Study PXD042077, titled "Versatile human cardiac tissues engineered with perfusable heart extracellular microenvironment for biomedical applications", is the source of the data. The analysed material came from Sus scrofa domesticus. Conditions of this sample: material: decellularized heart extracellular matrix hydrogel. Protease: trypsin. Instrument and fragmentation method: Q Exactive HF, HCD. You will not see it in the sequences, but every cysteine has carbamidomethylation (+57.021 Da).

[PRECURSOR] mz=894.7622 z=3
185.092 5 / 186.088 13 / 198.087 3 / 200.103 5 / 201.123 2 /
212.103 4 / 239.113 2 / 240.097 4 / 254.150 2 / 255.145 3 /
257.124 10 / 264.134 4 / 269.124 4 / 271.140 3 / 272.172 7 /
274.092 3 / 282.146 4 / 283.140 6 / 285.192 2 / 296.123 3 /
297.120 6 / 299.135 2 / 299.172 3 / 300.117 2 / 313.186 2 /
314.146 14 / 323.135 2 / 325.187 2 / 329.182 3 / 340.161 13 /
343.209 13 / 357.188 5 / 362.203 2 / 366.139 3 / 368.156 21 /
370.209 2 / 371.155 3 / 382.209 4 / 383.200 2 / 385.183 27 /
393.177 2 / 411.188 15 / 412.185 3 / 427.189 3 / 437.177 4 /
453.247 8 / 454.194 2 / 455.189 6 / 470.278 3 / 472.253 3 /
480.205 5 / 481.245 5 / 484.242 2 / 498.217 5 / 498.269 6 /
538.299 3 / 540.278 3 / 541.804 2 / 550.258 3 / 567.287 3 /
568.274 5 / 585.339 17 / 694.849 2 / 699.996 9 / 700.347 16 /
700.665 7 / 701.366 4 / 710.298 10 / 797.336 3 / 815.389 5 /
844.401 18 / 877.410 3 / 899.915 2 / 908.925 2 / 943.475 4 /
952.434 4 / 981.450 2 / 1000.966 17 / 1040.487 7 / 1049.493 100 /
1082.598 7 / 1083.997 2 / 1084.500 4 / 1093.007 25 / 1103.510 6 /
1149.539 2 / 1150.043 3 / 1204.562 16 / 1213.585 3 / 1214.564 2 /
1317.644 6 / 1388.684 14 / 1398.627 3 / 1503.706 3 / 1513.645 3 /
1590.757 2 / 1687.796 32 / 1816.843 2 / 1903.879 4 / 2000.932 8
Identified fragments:
int(SP): 185.09
b2+: 186.09
int(AAG): 200.10
int(IS): 201.12
b3-H2O+: 239.11
b3-NH3+: 240.10
y2-NH3+: 255.15
b3+: 257.12
int(SPP-H2O): 264.13
int(AAGA): 271.14
y2+: 272.17
int(SPP): 282.15
b4-NH3+: 297.12
int(PSD): 300.12
int(AGAI): 313.19
b4+: 314.15
int(GAIS): 329.18
y3+: 343.21
a5+: 357.19
b5-NH3+: 368.16
int(PSDA): 371.16
b5+: 385.18
int(PPSE): 411.19
y4+: 472.25
b6-NH3+: 481.25
int(PSDAI): 484.24
int(PSEPS): 498.22
b6+: 498.27
b7-H2O+: 567.29
b7-NH3+: 568.27
y5+: 585.34
y12++: 694.85
y7+: 815.39
y15++: 844.40
y16-H2O++: 899.92
y16++: 908.93
y8+: 943.48
y17++: 952.43
y18++: 1000.97
y20-H2O++: 1084.00
y20-NH3++: 1084.50
y20++: 1093.01
y9+: 1103.51
y21++: 1149.54
y21++ 13C: 1150.04
y10+: 1204.56
y23++: 1213.59
y11+: 1317.64
y12+: 1388.68
y13+: 1503.71
y14+: 1590.76
y15+: 1687.80
y16+: 1816.84
y17+: 1903.88
y18+: 2000.93
First choice: NAAGAISPPSEPSDAITCKDDIEAPR
P(correct): 99%
Could also be: none
Mods: only the fixed ones; Mass error: +1.7 ppm; Intensity explained: 59%; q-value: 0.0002